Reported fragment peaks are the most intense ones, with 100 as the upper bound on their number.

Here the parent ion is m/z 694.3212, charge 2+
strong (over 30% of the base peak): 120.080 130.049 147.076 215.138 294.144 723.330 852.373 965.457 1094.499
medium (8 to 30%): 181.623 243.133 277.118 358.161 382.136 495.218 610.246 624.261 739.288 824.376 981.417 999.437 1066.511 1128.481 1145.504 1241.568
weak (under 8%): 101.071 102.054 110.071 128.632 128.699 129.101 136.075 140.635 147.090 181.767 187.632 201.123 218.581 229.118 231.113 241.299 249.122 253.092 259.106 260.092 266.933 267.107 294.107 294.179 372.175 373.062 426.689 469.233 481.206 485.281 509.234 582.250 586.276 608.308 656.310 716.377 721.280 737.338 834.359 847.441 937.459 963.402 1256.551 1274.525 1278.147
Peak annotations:
101.071: Q immonium
102.054: E immonium
110.071: H immonium
120.080: F immonium
130.049: y1-NH3
147.076: y1
201.123: int(DI-CO)
215.138: a2
229.118: int(DI)
243.133: b2
253.092: int(DH)
267.107: int(HE)
277.118: y2-NH3
294.144: y2
358.161: b3
372.175: int(EIE)
382.136: int(DHE)
426.689: b7^2+
481.206: int(DIDH)
495.218: int(IDHE)
509.234: int(HEIE)
586.276: b5
723.330: b6
824.376: a7
834.359: b7-H2O
852.373: b7
937.459: a8
965.457: b8
1066.511: a9
1094.499: b9
1128.481: y9-NH3
1145.504: y9
1241.568: b10
1256.551: y10-H2O
Best candidate: IEDIDHEIEFQ
Confidence in the match: 99%
Close rivals: none
PTMs: none | Formula: C61H90N14O23 | Monoisotopic mass: 1386.6303 Da | Intensity explained: 79% | Peptide ends: one end was not made by the enzyme | Order taken from the database: I1-E2, I4-D5

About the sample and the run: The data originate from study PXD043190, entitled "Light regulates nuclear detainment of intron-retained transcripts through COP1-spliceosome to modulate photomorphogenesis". Organism of origin: Arabidopsis thaliana. Sample details: genotype: DCS2 overexpression (YFP tag); treatment: immunoprecipitation bait DCS2 (YFP tag). Enzymatic digestion was performed using trypsin. Instrument used: Orbitrap Fusion. Fragmentation used: HCD.